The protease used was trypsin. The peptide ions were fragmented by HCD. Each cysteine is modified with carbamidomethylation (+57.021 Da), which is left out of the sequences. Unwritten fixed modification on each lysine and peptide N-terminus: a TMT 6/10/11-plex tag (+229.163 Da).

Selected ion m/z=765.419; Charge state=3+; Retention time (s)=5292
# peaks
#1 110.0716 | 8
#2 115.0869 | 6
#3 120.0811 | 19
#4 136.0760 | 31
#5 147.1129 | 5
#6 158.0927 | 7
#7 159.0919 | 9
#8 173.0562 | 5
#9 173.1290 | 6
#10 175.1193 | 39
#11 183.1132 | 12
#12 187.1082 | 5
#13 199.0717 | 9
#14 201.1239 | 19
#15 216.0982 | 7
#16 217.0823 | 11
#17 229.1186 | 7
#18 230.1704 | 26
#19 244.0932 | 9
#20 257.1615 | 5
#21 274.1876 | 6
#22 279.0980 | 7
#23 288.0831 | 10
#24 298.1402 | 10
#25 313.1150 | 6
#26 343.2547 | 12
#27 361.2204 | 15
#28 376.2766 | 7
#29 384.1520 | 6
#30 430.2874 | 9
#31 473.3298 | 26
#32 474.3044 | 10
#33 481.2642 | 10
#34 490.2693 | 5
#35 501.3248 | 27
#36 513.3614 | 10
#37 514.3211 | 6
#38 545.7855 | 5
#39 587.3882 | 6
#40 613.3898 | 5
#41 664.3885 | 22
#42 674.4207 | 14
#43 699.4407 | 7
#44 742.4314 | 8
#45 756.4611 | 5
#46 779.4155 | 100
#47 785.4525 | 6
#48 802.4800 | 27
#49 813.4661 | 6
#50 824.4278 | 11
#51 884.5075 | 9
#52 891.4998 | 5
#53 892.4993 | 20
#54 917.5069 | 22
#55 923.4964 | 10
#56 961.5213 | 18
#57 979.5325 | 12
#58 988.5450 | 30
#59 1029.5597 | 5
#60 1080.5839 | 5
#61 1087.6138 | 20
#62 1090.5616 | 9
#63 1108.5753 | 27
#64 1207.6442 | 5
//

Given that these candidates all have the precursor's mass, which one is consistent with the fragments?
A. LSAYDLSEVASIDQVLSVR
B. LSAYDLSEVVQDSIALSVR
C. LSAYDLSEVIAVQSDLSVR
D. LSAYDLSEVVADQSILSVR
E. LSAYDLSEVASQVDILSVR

Option: D; peptide: LSAYDLSEVVADQSILSVR.

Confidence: confident, 99%
Assigned peaks:
779.4155: b5
175.1193: y1
136.0760: imm. Y
988.5450: y9
501.3248: b3
802.4800: y7
1108.5753: b8
473.3298: a3
230.1704: whole tag
664.3885: b4
917.5069: y8
1087.6138: y10
892.4993: b6
201.1239: LS internal
961.5213: b7-H2O
361.2204: y3
674.4207: y6
183.1132: LS-H2O internal
979.5325: b7
343.2547: b1
217.0823: SE internal
474.3044: y4
1090.5616: b8-H2O
430.2874: b2
244.0932: DQ internal
199.0717: SE-H2O internal
216.0982: QS internal
279.0980: YD internal
158.0927: y1-NH3
229.1186: DL internal
587.3882: y5
274.1876: y2
785.4525: y7-NH3
173.1290: LS-CO internal
1207.6442: b9
1080.5839: a8
257.1615: y2-NH3
187.1082: SV internal